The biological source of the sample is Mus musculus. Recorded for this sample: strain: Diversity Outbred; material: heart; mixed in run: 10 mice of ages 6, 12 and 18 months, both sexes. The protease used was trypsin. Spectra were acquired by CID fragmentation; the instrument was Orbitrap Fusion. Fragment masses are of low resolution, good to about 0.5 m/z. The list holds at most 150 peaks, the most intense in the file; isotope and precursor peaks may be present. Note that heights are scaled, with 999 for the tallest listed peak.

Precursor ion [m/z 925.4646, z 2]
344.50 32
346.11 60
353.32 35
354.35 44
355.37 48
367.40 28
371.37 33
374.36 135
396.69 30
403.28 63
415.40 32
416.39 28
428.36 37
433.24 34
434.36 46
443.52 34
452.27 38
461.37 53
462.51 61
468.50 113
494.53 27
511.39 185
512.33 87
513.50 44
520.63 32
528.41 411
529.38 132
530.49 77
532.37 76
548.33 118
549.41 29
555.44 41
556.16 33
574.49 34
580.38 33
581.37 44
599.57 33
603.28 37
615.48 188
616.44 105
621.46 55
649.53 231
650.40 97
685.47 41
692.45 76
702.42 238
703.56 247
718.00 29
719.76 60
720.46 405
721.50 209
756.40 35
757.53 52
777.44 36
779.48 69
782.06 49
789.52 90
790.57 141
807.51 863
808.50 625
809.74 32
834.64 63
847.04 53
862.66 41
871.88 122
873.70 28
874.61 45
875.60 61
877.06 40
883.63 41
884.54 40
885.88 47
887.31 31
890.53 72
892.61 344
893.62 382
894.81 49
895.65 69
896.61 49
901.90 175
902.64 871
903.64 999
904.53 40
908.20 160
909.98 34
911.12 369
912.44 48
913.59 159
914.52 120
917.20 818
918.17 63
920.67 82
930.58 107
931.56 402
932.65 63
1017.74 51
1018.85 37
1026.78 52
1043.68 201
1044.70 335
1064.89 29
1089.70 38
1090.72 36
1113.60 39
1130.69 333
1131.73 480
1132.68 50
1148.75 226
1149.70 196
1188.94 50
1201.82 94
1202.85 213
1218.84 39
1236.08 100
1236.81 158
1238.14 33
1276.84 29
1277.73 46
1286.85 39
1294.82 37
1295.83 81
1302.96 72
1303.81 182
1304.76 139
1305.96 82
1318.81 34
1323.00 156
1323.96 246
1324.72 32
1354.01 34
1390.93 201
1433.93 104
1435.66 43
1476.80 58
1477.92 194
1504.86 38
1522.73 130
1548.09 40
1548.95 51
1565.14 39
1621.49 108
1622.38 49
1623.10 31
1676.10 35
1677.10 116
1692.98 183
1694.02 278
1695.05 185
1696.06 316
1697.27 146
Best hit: [+229.1629]-GSSSTASLPMSSPQQR, 0.99
PTMs: a TMT 6/10/11-plex tag on the N-terminus; Molecular formula: C72[13C]4H129N22[15N]O28S; Intensity explained: 32%; Backbone bonds with an ion: 11 of 15; Source protein: Popeye domain-containing protein 1 (Popdc1, Q9ES83); Organism: Mus musculus; Observed mass: 1848.915 Da; Residues the ladder does not order: G1-S2, P13-R16
Assigned peaks:
528.41,y4
615.48,y5
930.58,y8
1043.68,y9
1130.69,y10
1201.82,y11
1476.80,y14
374.36,b2
461.37,b3
548.33,b4
649.53,b5
720.46,b6
807.51,b7
920.67,b8
1017.74,b9
1148.75,b10
511.39,y4-NH3
685.47,y6-NH3
913.59,y8-NH3
1113.60,y10-NH3
789.52,b7-H2O
902.64,b8-H2O
621.46,a5
692.45,a6
779.48,a7
702.42,y6 or b6-H2O
529.38,y4 isotope
549.41,b4 isotope
650.40,b5 isotope
721.50,b6 isotope
1018.85,b9 isotope
1149.70,b10 isotope